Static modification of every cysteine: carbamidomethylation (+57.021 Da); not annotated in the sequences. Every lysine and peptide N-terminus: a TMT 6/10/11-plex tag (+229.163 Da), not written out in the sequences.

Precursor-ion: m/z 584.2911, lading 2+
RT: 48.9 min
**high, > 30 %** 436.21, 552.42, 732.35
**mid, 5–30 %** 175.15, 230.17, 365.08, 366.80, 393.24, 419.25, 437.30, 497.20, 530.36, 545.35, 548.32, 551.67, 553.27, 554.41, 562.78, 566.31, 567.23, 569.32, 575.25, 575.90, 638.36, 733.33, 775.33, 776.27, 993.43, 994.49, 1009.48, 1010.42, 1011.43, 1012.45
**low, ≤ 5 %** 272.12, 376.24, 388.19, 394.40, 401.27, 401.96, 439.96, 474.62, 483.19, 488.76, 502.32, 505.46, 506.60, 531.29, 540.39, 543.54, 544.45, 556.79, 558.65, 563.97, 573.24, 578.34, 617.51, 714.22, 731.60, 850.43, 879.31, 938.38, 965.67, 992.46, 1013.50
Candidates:
1. YHSDFNR [99%]
Calculated monoisotopic mass: 1166.5672 Da; Precursor error: +0.4 ppm; Matched intensity: 50%; Source protein: Scaffold attachment factor B1 (SAFB, Q15424); Position in protein: 736-742; Organism: Homo sapiens; Observed mass: 1166.568 Da
Assigned peaks:
175.15: y_1
272.12: y_2-NH3
388.19: y_6 2+
393.24: b_1
394.40: b_1 isotope
419.25: y_3-NH3
436.21: y_3
437.30: y_3 isotope
497.20: b_6 2+
502.32: a_2
530.36: b_2
531.29: b_2 isotope
575.25: parent-H2O 2+
638.36: y_5
732.35: b_4
733.33: b_4 isotope
775.33: y_6
993.43: b_6
994.49: b_6 isotope

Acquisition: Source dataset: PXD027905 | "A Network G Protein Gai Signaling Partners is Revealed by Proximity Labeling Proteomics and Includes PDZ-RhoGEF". The sample was obtained from Homo sapiens. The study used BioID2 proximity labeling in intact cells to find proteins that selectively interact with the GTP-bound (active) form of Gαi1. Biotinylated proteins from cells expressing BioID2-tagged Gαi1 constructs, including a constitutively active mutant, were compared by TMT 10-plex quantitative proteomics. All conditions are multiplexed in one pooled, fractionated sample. Reduction with DTT, chloroacetamide alkylation, trypsin digestion, C18 desalting, TMT10plex labeling, pooled, high-pH reversed-phase fractionation into 8 fractions; nano-LC C18 50 cm, Orbitrap Fusion, multinotch SPS-MS3 quantitation. The proteins underwent trypsin digestion. The mass spectrometer used was Orbitrap Fusion, with CID as the fragmentation method. Expect fragment mass errors of up to 0.5 m/z.